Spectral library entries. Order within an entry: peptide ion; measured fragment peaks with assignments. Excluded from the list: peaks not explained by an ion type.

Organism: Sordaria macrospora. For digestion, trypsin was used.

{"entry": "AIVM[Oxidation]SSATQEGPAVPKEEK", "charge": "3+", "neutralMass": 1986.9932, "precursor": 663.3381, "mz": [169.10,185.13,226.15,235.07,247.11,258.14,276.15,284.20,355.20,387.19,405.20,533.29,612.34,630.34,657.34,729.41,779.39,897.50,954.53,1066.54,1083.55,1211.62,1312.67], "ab": [3,29,6,5,10,5,5,10,3,3,3,2,9,100,3,4,2,44,43,2,15,3,2], "ann": ["PA internal","b_2","PK internal","M[Oxidation]S internal","VM[Oxidation] internal","y_2-H2O","y_2","b_3","PKE internal","y_3-H2O","y_3","y_4","y_5-H2O","y_5","parent-H2O^3","y_6","y_15^2","y_8","y_9","y_10-NH3","y_10","y_11","y_12"]}
Confidence: 0.99